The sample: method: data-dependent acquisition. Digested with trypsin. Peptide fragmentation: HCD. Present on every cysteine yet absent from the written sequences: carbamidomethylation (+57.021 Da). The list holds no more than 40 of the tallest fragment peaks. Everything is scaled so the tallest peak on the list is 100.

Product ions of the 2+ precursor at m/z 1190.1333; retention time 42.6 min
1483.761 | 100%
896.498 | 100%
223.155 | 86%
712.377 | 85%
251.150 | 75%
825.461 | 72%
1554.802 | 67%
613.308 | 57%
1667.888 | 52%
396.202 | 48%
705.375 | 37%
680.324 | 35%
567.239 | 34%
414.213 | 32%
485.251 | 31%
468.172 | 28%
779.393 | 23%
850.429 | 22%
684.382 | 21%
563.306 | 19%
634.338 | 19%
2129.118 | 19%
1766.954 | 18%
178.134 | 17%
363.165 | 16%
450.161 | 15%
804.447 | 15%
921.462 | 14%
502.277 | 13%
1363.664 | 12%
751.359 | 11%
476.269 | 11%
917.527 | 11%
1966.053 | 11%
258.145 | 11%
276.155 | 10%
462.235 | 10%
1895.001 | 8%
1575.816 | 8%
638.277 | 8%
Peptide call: HIYAQVIAPN(-nh3)GSEVLVAASTVEK, more likely than not, 70%; else other, less likely, 30%
Neutral mass: 2378.252 Da
Matched peaks: 276.155 y2 | 476.269 y4 | 563.306 y5 | 634.338 y6 | 705.375 y7 | 804.447 y8 | 917.527 y9 | 1483.761 y15 | 1554.802 y16 | 1667.888 y17 | 1766.954 y18 | 1895.001 y19 | 1966.053 y20 | 2129.118 y21 | 251.150 b2 | 414.213 b3 | 485.251 b4 | 613.308 b5 | 712.377 b6 | 825.461 b7 | 896.498 b8 | 1363.664 b13 | 1575.816 b15 | 258.145 y2-H2O | 396.202 b3-H2O | 223.155 a2 | 684.382 a6 | 363.165 internal YAQ | 462.235 internal YAQV | 468.172 internal PN(-nh3)GSE | 567.239 internal PN(-nh3)GSEV